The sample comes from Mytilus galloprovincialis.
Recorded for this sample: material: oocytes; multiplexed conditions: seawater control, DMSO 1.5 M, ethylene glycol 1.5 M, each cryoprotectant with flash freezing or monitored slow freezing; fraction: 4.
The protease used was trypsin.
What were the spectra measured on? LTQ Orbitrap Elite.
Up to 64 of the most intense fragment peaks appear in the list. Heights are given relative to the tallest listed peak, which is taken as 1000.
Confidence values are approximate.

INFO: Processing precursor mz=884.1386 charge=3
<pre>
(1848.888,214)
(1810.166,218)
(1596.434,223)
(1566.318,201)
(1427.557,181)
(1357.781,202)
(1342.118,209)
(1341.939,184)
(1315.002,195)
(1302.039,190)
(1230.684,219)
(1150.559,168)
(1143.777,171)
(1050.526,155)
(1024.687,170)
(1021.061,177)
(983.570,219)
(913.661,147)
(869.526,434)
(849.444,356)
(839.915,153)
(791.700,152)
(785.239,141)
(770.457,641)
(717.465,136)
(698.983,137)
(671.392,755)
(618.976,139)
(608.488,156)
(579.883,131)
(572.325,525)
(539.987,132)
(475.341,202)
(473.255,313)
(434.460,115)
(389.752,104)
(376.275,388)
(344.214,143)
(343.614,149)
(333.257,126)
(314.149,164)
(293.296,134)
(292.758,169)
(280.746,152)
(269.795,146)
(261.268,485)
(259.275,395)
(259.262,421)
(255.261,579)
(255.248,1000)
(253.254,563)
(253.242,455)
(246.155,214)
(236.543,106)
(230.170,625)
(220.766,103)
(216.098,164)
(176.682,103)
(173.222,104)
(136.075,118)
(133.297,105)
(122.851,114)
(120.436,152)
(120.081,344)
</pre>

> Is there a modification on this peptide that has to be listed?
Yes. Modification(s): a TMT 6/10/11-plex tag on the N-terminus and a TMT 6/10/11-plex tag on K21.

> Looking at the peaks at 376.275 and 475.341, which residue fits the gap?
A gap of 99.066 fits valine (V), residue mass 99.068.

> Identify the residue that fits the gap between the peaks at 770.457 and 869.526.
The gap comes to 99.069. The residue that fits is valine (V), residue mass 99.068.

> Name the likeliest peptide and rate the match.
[TMT6plex]-NEVVVVNTPSFADSISDGDVK[TMT6plex] - 99%

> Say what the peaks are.
376.275 (y1), 475.341 (y2), 849.444 (y6), 344.214 (b1), 473.255 (b2), 572.325 (b3), 671.392 (b4), 770.457 (b5), 869.526 (b6), 983.570 (b7), 120.081 (imm(F)), 230.170 (tag ion)

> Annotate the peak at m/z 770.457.
The ion b5 accounts for m/z 770.457: the first 5 residues (NEVVV), charge 1+.

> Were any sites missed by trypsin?
No.

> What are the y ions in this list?
y1, y2 and y6.